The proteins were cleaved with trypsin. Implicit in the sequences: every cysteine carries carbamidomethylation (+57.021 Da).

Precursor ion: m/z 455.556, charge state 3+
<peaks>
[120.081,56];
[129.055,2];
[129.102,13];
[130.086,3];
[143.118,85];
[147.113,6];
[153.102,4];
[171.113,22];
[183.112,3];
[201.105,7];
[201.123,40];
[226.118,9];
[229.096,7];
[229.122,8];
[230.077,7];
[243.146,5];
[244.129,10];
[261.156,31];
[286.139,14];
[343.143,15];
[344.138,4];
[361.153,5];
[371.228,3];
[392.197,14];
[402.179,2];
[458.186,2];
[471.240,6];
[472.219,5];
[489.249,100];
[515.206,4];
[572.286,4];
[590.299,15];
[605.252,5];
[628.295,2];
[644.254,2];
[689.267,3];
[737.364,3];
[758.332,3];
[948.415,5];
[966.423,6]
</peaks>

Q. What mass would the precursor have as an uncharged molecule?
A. 1363.646 Da = 3 × (m/z − 1.00728).

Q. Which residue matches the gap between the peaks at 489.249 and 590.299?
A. The observed gap, 101.050, agrees with the residue mass of threonine (T), 101.048.

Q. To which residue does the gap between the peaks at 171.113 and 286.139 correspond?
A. The observed gap, 115.026, agrees with the residue mass of aspartate (D), 115.027.

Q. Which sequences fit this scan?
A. GLDIDNFTPMNK (99%)

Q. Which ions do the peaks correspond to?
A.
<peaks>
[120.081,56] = F immonium;
[129.055,2] = ?;
[129.102,13] = y1-H2O;
[130.086,3] = y1-NH3;
[143.118,85] = a2;
[147.113,6] = y1;
[153.102,4] = b2-H2O;
[171.113,22] = b2;
[183.112,3] = ?;
[201.105,7] = ?;
[201.123,40] = ?;
[226.118,9] = ?;
[229.096,7] = ?;
[229.122,8] = ?;
[230.077,7] = internal-DN;
[243.146,5] = y2-H2O;
[244.129,10] = y2-NH3;
[261.156,31] = y2;
[286.139,14] = b3;
[343.143,15] = internal-PMN;
[344.138,4] = ?;
[361.153,5] = ?;
[371.228,3] = ?;
[392.197,14] = y3;
[402.179,2] = ?;
[458.186,2] = internal-DIDN;
[471.240,6] = y4-H2O;
[472.219,5] = y4-NH3;
[489.249,100] = y4;
[515.206,4] = ?;
[572.286,4] = y5-H2O;
[590.299,15] = y5;
[605.252,5] = ?;
[628.295,2] = b6;
[644.254,2] = ?;
[689.267,3] = ?;
[737.364,3] = y6;
[758.332,3] = b7-NH3;
[948.415,5] = y8-H2O;
[966.423,6] = ?
</peaks>